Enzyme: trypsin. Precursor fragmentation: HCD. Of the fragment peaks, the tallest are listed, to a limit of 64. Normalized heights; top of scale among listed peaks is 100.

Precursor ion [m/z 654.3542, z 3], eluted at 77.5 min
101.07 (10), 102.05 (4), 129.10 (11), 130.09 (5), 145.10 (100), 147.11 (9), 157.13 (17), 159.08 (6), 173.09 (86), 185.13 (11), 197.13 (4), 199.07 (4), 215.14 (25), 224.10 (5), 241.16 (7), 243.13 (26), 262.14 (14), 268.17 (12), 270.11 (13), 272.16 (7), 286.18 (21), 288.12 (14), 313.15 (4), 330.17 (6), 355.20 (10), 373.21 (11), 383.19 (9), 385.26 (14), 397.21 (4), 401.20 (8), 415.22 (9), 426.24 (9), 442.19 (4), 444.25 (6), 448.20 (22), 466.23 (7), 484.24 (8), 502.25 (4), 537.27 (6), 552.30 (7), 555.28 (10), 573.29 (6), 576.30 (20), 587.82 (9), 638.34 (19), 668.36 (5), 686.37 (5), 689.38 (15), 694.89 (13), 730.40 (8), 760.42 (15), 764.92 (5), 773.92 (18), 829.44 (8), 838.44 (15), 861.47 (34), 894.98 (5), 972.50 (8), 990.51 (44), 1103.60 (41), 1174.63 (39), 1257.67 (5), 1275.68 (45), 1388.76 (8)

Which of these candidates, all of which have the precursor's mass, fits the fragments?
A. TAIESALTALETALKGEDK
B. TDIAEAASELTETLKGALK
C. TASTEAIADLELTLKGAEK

A, i.e. TAIESALTALETALKGEDK. The b and y ion matches total 26 for A, 3 for B and 3 for C.

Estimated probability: 0.99
Peak annotations: a2 (145.10), b2 (173.09), y12 (1275.68), y9 (990.51), y10 (1103.60), y11 (1174.63), y8 (861.47), IE internal (243.13), LT internal (215.14), y4 (448.20), b3 (286.18), y5 (576.30), y12^2 (638.34), y15^2 (773.92), AI-28 internal (157.13), y7 (760.42), y6 (689.38), y16^2 (838.44), ESA internal (288.12), y2 (262.14), ESA-18 internal (270.11), y13^2 (694.89), b3-18 (268.17), SALT internal (373.21), y1-18 (129.10), AI internal (185.13), b6-18 (555.28), b4 (415.22), y11^2 (587.82), y1 (147.11), AIES internal (401.20), y13 (1388.76), y16-18^2 (829.44), y9-18 (972.50), b5-18 (484.24), y14^2 (730.40), y10^2 (552.30), SAL internal (272.16), IES internal (330.17), b6 (573.29), SA internal (159.08), b7-18 (668.36), y1-17 (130.09), b7 (686.37), y17^2 (894.98), y15-18^2 (764.92), y12-18 (1257.67), b4-18 (397.21), LT-18 internal (197.13), immonium E (102.05), b5 (502.25)